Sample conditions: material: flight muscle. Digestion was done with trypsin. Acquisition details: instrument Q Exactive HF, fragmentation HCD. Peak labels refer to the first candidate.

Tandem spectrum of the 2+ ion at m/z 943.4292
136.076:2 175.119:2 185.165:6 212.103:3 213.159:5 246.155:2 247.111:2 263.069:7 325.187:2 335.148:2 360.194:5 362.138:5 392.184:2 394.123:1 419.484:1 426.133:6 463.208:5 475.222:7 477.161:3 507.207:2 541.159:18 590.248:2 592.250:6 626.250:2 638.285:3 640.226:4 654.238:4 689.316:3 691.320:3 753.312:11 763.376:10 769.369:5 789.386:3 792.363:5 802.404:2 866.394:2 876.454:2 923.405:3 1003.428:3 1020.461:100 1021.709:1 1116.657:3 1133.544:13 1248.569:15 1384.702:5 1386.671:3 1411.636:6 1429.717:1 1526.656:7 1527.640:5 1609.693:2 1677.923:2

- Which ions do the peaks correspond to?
  136.076,Imm-Y
175.119,y1
185.165,a2
213.159,b2
247.111,VM(+15.99) internal
263.069,M(+15.99)D internal
335.148,y2
360.194,b3
362.138,VM(+15.99)D internal
392.184,YDI internal
394.123,DYD internal
426.133,M(+15.99)DY internal
463.208,y3
475.222,b4
507.207,DYDI internal
541.159,M(+15.99)DYD internal
592.250,y4
638.285,b5
689.316,b6-CH4SO
691.320,y5
753.312,b6
792.363,y6
866.394,b7
923.405,y7
1003.428,y8-NH3
1020.461,y8
1133.544,y9
1248.569,y10
1411.636,y11
1526.656,y12
1609.693,y13-CH4SO

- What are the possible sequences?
  - IVM(+15.99)DYDIPMTVEQC(+57.02)R 99%

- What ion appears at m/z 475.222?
  At m/z 475.222: b4, corresponding to the first 4 residues (IVMD), charge 1+.

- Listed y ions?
  y1, y2, y3, y4, y5, y6, y7, y8, y9, y10, y11 and y12.

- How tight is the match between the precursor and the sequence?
  Theoretical m/z 943.4283; mass error +1.0 ppm.

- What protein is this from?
  NADH dehydrogenase [ubiquinone] 1 alpha subcomplex subunit 6 (ND-B14, Q7JZK1), residues 43 to 57.